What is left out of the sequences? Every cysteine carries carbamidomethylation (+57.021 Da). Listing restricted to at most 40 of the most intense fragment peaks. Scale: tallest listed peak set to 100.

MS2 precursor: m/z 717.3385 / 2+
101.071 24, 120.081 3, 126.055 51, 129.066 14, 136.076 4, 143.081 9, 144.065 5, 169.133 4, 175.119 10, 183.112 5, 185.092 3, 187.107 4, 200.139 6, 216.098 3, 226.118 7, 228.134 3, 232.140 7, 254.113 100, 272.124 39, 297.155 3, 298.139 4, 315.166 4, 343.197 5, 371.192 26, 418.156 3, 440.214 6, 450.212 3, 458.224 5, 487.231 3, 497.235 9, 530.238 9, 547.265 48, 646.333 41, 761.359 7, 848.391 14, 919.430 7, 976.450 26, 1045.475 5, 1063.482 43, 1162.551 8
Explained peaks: 175.119 y1 +R | 232.140 y2 +G | 450.212 y4 +SM | 547.265 y5 +P | 646.333 y6 +V | 761.359 y7 +D | 848.391 y8 +S | 919.430 y9 +A | 976.450 y10 +G | 1063.482 y11 +S | 1162.551 y12 +V | 144.065 b1 +[Acetyl]-T | 272.124 b2 +Q | 371.192 b3 +V | 458.224 b4 +S | 530.238 y5-NH3 | 1045.475 y11-H2O | 254.113 b2-H2O | 440.214 b4-H2O | 497.235 b5-H2O | 343.197 a3 | 129.066 internal-GA | 185.092 internal-PS | 187.107 internal-VS | 200.139 internal-QV-CO | 216.098 internal-SGA | 228.134 internal-QV | 297.155 internal-QVS-H2O | 315.166 internal-QVS | 101.071 imm. Q
Potential peptides:
1. [Acetyl]-TQVSGASDVPSMGR, 99%
PTMs: acetylation on the N-terminus | Theoretical neutral mass: 1432.6616 Da | Precursor mass error: +0.6 ppm | Matched intensity: 84% | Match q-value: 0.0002 | Protein match: Cytochrome b6-f complex iron-sulfur subunit (petC, Q31NV7) | Position in protein: 2-15 | Species: Synechococcus elongatus | Observed mass: 1432.662 Da | Order taken from the database: S11-M12

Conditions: The sample analysed here came from Synechococcus elongatus PCC 7942 = FACHB-805. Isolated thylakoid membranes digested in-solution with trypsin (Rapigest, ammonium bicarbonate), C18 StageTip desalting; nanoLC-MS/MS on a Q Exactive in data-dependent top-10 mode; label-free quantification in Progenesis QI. The sample: strain: PCC 7942; material: isolated thylakoid membranes; genotype: wild type; medium: BG11; treatment: growth light (40 µmol photons m-2 s-1); time: 14 days. Digestion protease: trypsin. MS used: Q Exactive.